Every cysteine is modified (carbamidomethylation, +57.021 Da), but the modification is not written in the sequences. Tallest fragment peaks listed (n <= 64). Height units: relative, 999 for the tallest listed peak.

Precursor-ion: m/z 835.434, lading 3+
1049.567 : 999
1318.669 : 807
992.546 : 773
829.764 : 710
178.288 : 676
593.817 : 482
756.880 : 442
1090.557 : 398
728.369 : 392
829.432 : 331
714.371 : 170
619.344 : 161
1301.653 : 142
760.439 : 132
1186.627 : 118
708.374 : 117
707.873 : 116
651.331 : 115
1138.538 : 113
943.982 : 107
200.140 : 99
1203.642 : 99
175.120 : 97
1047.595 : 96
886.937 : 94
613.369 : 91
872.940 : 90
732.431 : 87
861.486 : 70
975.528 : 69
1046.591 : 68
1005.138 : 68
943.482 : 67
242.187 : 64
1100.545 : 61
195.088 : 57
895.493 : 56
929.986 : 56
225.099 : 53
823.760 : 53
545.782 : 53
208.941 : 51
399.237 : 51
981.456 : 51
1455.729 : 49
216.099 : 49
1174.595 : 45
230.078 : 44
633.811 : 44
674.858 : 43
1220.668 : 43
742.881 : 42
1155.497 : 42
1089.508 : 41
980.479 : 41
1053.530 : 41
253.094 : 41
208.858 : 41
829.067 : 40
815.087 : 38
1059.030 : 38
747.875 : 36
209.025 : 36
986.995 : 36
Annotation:
175.120  y1
619.344  y5
732.431  y6
895.493  y7
992.546  y8
1049.567  y9
1186.627  y10
593.817  y10(2+)
1301.653  y11
651.331  y11(2+)
707.873  y12(2+)
872.940  y15(2+)
1053.530  y18(2+)
1174.595  y20(2+)
399.237  b3
613.369  b5
760.439  b6
861.486  b7
975.528  b8
1090.557  b9
545.782  b9(2+)
1203.642  b10
1318.669  b11
1455.729  b12
728.369  b12(2+)
756.880  b13(2+)
886.937  b15(2+)
943.482  b16(2+)
986.995  b17(2+)
747.875  b13-H2O(2+)
1100.545  b19-NH3(2+)
829.432  precursor-H2O(3+)
829.764  precursor-NH3(3+)
195.088  int HG
216.099  int TN
225.099  int DH-CO
230.078  int ND
253.094  int DH
708.374  y12(2+)+i
943.982  b16(2+)+i
Putative peptide: RIETLFTNDLDHGPYISE[Methyl]TLR
Probability: 0.85
Competing matches: none close
Intensity explained: 79%; Bond coverage: 16 of 20; From protein: DNA-directed RNA polymerase subunit beta (rpoB, P0A8V4); Location: 332-352; Species: Escherichia coli; Order not shown by the fragments: I2-E3, T4-L5, E18-L20

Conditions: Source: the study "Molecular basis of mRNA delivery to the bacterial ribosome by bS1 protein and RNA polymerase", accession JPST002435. The sample under study is from Escherichia coli. Conditions of this sample: fraction: peptide SEC fraction 7. The protease here was trypsin. The mass spectrometer used was Orbitrap Fusion Lumos, with HCD as the fragmentation method.